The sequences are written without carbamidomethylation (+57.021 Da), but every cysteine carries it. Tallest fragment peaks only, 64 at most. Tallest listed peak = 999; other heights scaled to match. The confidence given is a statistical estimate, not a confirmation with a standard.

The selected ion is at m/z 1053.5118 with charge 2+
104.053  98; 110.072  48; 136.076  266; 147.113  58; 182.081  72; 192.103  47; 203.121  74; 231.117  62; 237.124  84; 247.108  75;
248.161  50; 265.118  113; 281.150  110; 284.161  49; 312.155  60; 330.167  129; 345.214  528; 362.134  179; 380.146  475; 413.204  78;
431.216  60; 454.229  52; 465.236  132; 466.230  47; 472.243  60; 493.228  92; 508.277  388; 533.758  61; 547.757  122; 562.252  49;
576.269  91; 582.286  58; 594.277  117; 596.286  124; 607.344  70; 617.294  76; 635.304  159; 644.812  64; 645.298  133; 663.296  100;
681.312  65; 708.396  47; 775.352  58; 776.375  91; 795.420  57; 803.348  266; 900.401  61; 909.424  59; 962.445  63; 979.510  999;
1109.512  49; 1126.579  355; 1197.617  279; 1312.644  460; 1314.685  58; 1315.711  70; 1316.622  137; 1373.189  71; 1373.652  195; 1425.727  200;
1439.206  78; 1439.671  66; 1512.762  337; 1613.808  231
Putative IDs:
1. YTDLTSLDAFPSSTVYPTK: 90%
Formula: C96H144N20O33; Theoretical neutral mass: 2105.0205 Da; Mass error: -5.4 ppm; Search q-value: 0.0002; Protein match: DNA replication licensing factor MCM3 (MCM3, Q5ZMN2); Location: 160-178; Observed mass: 2105.009 Da
Annotated peaks:
  136.076 Y immonium
  147.113 y1
  237.124 a2
  247.108 b2-H2O
  248.161 y2
  265.118 b2
  312.155 internal-TDL-H2O
  330.167 internal-TDL
  345.214 y3
  362.134 b3-H2O
  380.146 b3
  431.216 internal-TDLT
  465.236 a4
  472.243 internal-PSSTV
  493.228 b4
  508.277 y4
  576.269 b5-H2O
  594.277 b5
  607.344 y5
  635.304 internal-PSSTVY
  663.296 b6-H2O
  681.312 b6
  708.396 y6
  795.420 y7
  909.424 b8
  962.445 b9-H2O
  979.510 y9
  1109.512 b10-H2O
  1126.579 y10
  1197.617 y11
  1312.644 y12
  1425.727 y13
  1512.762 y14
  1613.808 y15

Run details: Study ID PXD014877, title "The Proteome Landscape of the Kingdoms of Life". Conditions of this sample: organism: Gallus gallus; fraction: high-pH fraction 7. Enzyme used for proteolysis: trypsin. Instrument = Q Exactive; fragmentation = HCD.